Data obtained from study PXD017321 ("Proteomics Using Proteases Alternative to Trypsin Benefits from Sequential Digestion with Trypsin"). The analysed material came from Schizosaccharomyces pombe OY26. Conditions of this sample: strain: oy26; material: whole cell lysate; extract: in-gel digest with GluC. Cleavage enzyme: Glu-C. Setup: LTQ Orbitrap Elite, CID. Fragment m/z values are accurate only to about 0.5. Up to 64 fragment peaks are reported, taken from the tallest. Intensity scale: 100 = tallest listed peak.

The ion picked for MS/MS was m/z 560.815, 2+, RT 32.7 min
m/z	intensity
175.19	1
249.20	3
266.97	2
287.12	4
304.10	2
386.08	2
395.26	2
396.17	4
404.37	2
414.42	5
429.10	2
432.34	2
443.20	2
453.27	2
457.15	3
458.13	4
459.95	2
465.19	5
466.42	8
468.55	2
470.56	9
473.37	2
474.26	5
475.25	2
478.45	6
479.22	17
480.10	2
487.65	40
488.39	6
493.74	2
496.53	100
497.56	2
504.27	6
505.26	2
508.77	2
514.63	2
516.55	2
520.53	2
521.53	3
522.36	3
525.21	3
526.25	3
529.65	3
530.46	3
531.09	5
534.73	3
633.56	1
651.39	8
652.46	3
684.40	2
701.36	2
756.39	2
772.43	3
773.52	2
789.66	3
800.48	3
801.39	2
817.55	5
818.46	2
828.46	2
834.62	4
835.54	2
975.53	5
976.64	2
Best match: KGQRFTVRE (secure, 99%)
Modifications: none | Elemental formula: C48H81N17O14 | Explained intensity: 54% | Backbone bonds with an ion: 5 of 8 | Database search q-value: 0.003 | Protein: Elongation factor Tu, mitochondrial (tuf1, Q9Y700) | Position in protein: 416-424 | Organism: Schizosaccharomyces pombe | Measured neutral mass: 1119.615 Da
Marked peaks: 287.12 [y2-NH3+]; 470.56 [b4+]; 487.65 [b8++]; 496.53 [y8++]; 504.27 [y4+]; 505.26 [y4+ M+1]; 651.39 [y5+]; 652.46 [y5+ M+1]; 800.48 [b7-NH3+]; 817.55 [b7+]; 818.46 [b7+ M+1]; 975.53 [y8-NH3+]; 976.64 [y8-NH3+ M+1]